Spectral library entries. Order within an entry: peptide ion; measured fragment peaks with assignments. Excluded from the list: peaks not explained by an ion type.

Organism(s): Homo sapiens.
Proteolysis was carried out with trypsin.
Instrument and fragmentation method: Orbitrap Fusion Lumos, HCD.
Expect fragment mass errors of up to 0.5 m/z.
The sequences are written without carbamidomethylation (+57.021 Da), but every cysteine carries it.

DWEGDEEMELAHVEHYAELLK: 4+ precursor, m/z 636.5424
159.01	0.749 Imm-W
187.05	0.235 y3^2+
274.12	1.000 a2
284.08	0.580 b2-H2O
302.07	0.838 b2
431.15	0.304 b3
655.47	0.282 y11^2+
712.39	0.315 y12^2+
776.58	0.321 y13^2+
842.07	0.669 y14^2+
906.70	0.244 y15^2+
1021.67	0.299 b17^2+
Assignment confidence: 99%

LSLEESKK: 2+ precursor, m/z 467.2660
129.04	0.408 y1-H2O
147.06	0.210 y1
173.14	0.658 a2
201.03	0.513 b2
275.17	0.099 y2
296.14	0.159 b3-H2O
362.14	0.238 y3
367.24	0.159 y6^2+
410.86	0.303 y7^2+
491.31	0.296 y4
602.23	0.131 y5-H2O
620.28	0.504 y5
621.29	0.171 y5 iso1
659.27	0.177 b6
733.36	0.891 y6
734.40	0.270 y6 iso1
802.34	0.099 y7-H2O
820.42	1.000 y7
821.40	0.388 y7 iso1
Assignment confidence: 99%

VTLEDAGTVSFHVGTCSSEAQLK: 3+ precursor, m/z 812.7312
173.17	0.449 a2
183.09	0.283 b2-H2O
201.11	0.428 b2
243.11	0.247 y2-NH3
260.18	0.262 y2
296.22	0.548 b3-H2O
443.21	0.157 b4
459.21	0.307 y4
658.89	0.223 y12^2+
775.99	0.288 y14^2+
876.12	0.206 y16^2+
904.65	0.701 y17^2+
922.41	0.137 y8
940.12	0.620 y18^2+
997.67	1.000 y19^2+
1053.07	0.330 y20-H2O^2+
1061.94	0.456 y20^2+
1080.47	0.962 y10
1081.45	0.408 y10 iso1
1118.78	0.683 y21^2+
1179.57	0.452 y11
1180.56	0.226 y11 iso1
1316.60	0.365 y12
1317.63	0.199 y12 iso1
1550.68	0.210 y14
1551.73	0.180 y14 iso1
Assignment confidence: 99%

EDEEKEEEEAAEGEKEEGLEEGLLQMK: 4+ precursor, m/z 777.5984
227.14	0.295 b2-H2O
278.15	0.441 y2
388.14	0.359 y3-H2O
406.20	0.396 y3
519.27	0.861 y4
520.31	0.259 y4 iso1
574.48	0.270 b9^2+
632.33	0.329 y5
645.31	0.243 b11^2+
689.35	1.000 y6
690.39	0.484 y6 iso1
742.33	0.248 b6-H2O
743.37	0.274 y13-H2O^2+ or b6-NH3
760.32	0.322 b6
818.43	0.803 y7
819.45	0.391 y7 iso1
845.62	0.408 y15^2+
871.33	0.351 b7-H2O
910.12	0.316 y16^2+
945.71	0.432 y17^2+
947.46	0.770 y8
948.43	0.441 y8 iso1
981.31	0.278 y18^2+
1015.55	0.243 b18-H2O^2+
1024.68	0.492 b18^2+
1129.49	0.233 b9-H2O
1130.46	0.243 b9-NH3
1147.41	0.253 b9
Assignment confidence: 98%